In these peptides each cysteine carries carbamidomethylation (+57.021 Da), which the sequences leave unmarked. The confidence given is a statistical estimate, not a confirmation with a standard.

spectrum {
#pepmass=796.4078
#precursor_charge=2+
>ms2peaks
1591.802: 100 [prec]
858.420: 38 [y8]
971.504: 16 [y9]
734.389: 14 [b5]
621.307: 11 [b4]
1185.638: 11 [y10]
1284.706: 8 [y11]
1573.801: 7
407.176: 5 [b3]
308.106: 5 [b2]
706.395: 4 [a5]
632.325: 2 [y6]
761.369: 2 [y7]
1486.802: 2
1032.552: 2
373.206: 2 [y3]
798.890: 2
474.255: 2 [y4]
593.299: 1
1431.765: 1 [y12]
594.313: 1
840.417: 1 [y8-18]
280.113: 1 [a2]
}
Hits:
1) CFVK(+86.04)LPEGTTPEK [0.90]
Mods: hydroxyisobutyrylation on K4; Elemental formula: C71H114N16O23S; Monoisotopic mass: 1590.7963 Da; Mass error: +3.0 ppm; Intensity explained: 94%; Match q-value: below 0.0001

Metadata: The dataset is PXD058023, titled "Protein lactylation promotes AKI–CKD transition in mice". The specimen is from Mus musculus. The peptides come from proteins digested with trypsin. Acquisition was done on timsTOF Pro. Multiply charged fragments may be listed at their singly charged m/z, since the data were charge-deconvoluted.